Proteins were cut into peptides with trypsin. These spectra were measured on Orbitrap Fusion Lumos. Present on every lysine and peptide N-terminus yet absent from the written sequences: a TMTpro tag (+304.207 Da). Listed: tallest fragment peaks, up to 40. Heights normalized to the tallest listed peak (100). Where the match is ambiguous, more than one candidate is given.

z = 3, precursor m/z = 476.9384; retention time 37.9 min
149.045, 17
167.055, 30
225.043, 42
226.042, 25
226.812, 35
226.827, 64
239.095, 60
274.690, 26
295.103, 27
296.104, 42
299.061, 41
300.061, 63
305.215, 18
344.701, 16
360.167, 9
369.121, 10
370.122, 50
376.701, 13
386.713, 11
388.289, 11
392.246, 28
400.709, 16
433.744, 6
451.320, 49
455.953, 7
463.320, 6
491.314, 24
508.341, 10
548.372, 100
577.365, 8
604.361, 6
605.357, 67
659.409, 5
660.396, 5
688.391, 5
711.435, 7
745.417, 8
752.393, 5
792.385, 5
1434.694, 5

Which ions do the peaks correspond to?
| m/z | ion |
|---|---|
| 451.320 | y1 |
| 548.372 | y2 |
| 274.690 | y2 2+ |
| 392.246 | b1 |
| 491.314 | b2 |
| 605.357 | b3 |
| 752.393 | b4 |
| 659.409 | y3-H2O |
| 688.391 | b4-CH4SO |
| 463.320 | a2 |
| 577.365 | a3 |
| 305.215 | cleaved tag |

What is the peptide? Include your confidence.
SVNM(ox)EPK
Estimated confidence: very strong, 99%

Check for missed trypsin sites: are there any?
None.

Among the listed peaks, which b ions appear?
b1, b2, b3 and b4.

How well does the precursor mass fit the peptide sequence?
Theoretical m/z 476.9386; mass error -0.4 ppm.